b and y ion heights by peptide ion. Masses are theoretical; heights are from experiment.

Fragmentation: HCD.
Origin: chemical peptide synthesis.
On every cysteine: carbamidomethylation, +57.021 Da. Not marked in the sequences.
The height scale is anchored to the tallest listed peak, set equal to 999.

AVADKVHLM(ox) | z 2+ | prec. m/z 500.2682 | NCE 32
166.053	250	y1
171.113	539	b2
242.150	70	b3
279.137	200	y2
322.183	50	y5(2+)
357.177	20	b4
361.203	50	b7(2+)
379.697	60	y6(2+)
415.215	420	y7(2+)
416.196	330	y3
464.750	230	y8(2+)
485.272	20	b5
515.265	160	y4
584.340	60	b6
643.360	180	y5
721.399	100	b7
758.387	310	y6
829.424	999	y7
834.483	40	b8
928.492	40	y8

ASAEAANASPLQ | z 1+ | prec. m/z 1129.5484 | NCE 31
147.076	250	y1
159.076	20	b2
230.114	40	b3
260.160	130	y2
357.213	999	y3
359.156	200	b4
430.193	230	b5
444.245	420	y4
501.230	180	b6
615.273	140	b7
629.325	40	y6
686.310	340	b8
700.362	40	y7
773.342	180	b9
983.479	30	b11

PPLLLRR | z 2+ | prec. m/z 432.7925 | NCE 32
175.119	250	y1
195.113	20	b2
308.197	30	b3
335.740	40	y5(2+)
384.266	999	y6(2+)
421.281	30	b4
444.304	40	y3
534.365	20	b5
557.388	50	y4
670.472	80	y5
690.466	80	b6
767.525	180	y6

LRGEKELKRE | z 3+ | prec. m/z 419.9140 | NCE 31
148.060	40	y1
216.632	10	y3(2+)
270.192	80	b2
273.174	519	y4(2+)
292.679	70	b5(2+)
304.162	180	y2
327.214	40	b3
337.695	100	y5(2+)
357.201	569	b6(2+)
401.743	260	y6(2+)
413.743	160	b7(2+)
432.257	729	y3
456.257	589	b4
477.790	40	b8(2+)
494.775	130	y8(2+)
545.341	999	y4
572.825	20	y9(2+)
584.352	480	b5
674.383	400	y5
713.394	220	b6
802.478	20	y6
826.478	20	b7

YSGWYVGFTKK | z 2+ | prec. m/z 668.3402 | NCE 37
147.113	278	y1
251.103	330	b2
275.208	412	y2
308.124	124	b3
376.255	402	y3
494.203	196	b4
523.324	165	y4
580.345	999	y5
586.809	62	y10(2+)
679.414	669	y6
842.477	824	y7
1028.556	134	y8
1085.578	391	y9
1172.610	247	y10

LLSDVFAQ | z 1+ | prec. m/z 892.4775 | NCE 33
147.076	659	y1
218.114	450	y2
227.175	649	b2
314.207	170	b3
365.182	280	y3
429.234	999	b4
528.303	380	b5
675.371	60	b6

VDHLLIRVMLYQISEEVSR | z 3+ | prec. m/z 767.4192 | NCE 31
175.119	104	y1
215.103	21	b2
262.151	62	y2
352.162	624	b3
353.672	21	y6(2+)
361.219	94	y3
410.214	31	y7(2+)
424.261	135	b7(2+)
465.246	323	b4
473.795	177	b8(2+)
490.262	177	y4
539.315	229	b9(2+)
555.775	10	y9(2+)
578.330	135	b5
595.858	302	b10(2+)
619.305	156	y5
677.389	208	b11(2+)
691.414	73	b6
706.337	937	y6
741.419	375	b12(2+)
797.961	94	b13(2+)
805.422	146	y13(2+)
819.421	583	y7
841.477	31	b14(2+)
861.964	375	y14(2+)
918.506	999	y15(2+)
946.583	42	b8
947.479	281	y8
975.048	728	y16(2+)
1043.578	114	y17(2+)
1077.624	83	b9
1101.091	52	y18(2+)
1110.543	198	y9
1190.708	125	b10
1223.627	83	y10
1353.771	62	b11
1453.736	10	y12
1481.830	42	b12

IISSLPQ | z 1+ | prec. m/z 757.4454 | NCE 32
147.076	60	y1
227.175	170	b2
244.129	999	y2
314.207	40	b3
357.213	40	y3
401.239	140	b4
514.324	20	b5

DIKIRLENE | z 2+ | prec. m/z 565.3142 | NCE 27
148.060	90	y1
229.118	90	b2
262.103	130	y2
357.213	30	b3
391.146	10	y3
434.766	80	b7(2+)
451.259	999	y7(2+)
470.297	80	b4
491.788	140	b8(2+)
504.230	20	y4
507.801	939	y8(2+)
626.398	60	b5
660.331	240	y5
739.482	40	b6
773.415	589	y6
868.525	160	b7
901.510	480	y7
982.568	50	b8

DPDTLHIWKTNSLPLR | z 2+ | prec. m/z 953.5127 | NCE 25
175.119	10	y1
385.256	40	y3
429.162	10	b4
542.246	20	b5
679.305	50	b6
682.893	50	y11(2+)
699.415	10	y6
739.436	20	y12(2+)
789.959	100	y13(2+)
792.389	80	b7
800.462	30	y7
847.473	70	y14(2+)
895.999	999	y15(2+)
928.557	50	y8
978.468	20	b8
1106.563	10	b9
1114.637	130	y9
1227.721	50	y10
1364.780	40	y11
1521.770	10	b13

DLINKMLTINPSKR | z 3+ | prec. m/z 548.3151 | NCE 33
175.119	160	y1
229.118	360	b2
244.153	270	y4(2+)
301.174	130	y5(2+)
303.214	30	y2
342.202	70	b3
357.716	50	y6(2+)
390.246	80	y3
408.240	50	y7(2+)
456.245	70	b4
464.782	30	y8(2+)
465.260	30	b8(2+)
487.299	999	y4
530.303	60	y9(2+)
594.350	160	y10(2+)
601.342	739	y5
651.372	310	y11(2+)
707.914	330	y12(2+)
714.426	230	y6
715.381	170	b6
815.473	270	y7
828.465	110	b7
928.557	190	y8
929.512	210	b8
1042.597	60	b9
1059.598	140	y9

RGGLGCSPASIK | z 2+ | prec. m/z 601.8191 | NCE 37
147.113	729	y1
260.197	280	y2
271.151	20	b3
301.147	30	b6(2+)
344.663	80	b7(2+)
347.229	230	y3
384.235	50	b4
393.190	80	b8(2+)
418.266	20	y4
428.708	60	b9(2+)
441.257	80	b5
472.224	60	b10(2+)
515.319	120	y5
601.287	210	b6
688.320	999	b7
785.372	30	b8
819.403	30	y8
856.409	360	b9
943.441	779	b10
1046.530	20	y11
1056.526	140	b11

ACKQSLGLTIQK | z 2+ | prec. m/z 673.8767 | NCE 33
147.113	340	y1
232.075	769	b2
275.171	579	y2
360.170	180	b3
388.255	310	y3
429.729	20	b8(2+)
480.253	50	b9(2+)
488.229	490	b4
489.303	460	y4
536.795	10	b10(2+)
558.343	609	y10(2+)
575.261	120	b5
600.824	10	b11(2+)
602.387	120	y5
638.358	340	y11(2+)
659.409	659	y6
688.345	140	b6
745.366	50	b7
772.493	310	y7
858.450	110	b8
859.525	999	y8
959.498	130	b9
987.583	599	y9
1072.582	90	b10
1115.678	430	y10
1200.641	40	b11

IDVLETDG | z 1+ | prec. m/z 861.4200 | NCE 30
191.066	100	y2
229.118	280	b2
292.114	120	y3
328.187	999	b3
421.157	40	y4
441.271	100	b4
534.241	30	y5
570.313	60	b5
633.309	10	y6
671.361	20	b6
786.388	10	b7